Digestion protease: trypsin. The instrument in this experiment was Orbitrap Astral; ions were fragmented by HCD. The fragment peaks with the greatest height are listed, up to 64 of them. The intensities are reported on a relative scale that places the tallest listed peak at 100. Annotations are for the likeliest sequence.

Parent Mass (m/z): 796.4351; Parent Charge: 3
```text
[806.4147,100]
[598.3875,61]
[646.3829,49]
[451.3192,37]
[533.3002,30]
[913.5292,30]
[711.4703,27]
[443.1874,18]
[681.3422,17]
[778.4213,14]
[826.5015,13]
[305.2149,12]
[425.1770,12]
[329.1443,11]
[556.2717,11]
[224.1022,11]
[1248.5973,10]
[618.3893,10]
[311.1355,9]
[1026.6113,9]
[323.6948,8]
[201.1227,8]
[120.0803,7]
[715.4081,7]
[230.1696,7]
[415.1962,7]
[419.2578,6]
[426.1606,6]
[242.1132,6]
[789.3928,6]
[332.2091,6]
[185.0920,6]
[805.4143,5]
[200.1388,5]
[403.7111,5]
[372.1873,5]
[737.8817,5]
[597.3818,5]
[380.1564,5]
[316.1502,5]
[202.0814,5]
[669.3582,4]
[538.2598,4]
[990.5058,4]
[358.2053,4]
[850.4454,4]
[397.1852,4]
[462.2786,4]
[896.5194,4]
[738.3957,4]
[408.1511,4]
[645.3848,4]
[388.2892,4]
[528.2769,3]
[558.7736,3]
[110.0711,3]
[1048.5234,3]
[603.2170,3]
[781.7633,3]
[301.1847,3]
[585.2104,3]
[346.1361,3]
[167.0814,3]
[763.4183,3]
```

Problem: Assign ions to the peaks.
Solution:
- b4, 806.4147
- y2, 598.3875
- b3, 646.3829
- y1, 451.3192
- b2, 533.3002
- y5, 913.5292
- y3, 711.4703
- int(PSGSN), 443.1874
- a4, 778.4213
- y4, 826.5015
- intact tag, 305.2149
- int(PSGS), 329.1443
- int(PSGSNI), 556.2717
- int(PSG-H2O), 224.1022
- b9, 1248.5973
- a3, 618.3893
- y6, 1026.6113
- int(IS), 201.1227
- F immonium, 120.0803
- b1, 419.2578
- int(PSG), 242.1132
- b4-NH3, 789.3928
- int(PS), 185.0920
- int(GSNI), 372.1873
- int(ISN(deam)), 316.1502
- int(SN), 202.0814
- b6, 990.5058
- int(SGSN), 346.1361
- int(PS-H2O), 167.0814

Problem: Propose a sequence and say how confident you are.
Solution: (tmtpro)-NNLC(cam)PSGSNIISN(deam)LFK(tmtpro)
Certainty: 99%

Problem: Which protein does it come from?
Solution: CD81 antigen (CD81, P60033), residues 172 to 187.

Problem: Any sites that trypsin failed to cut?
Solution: There are none.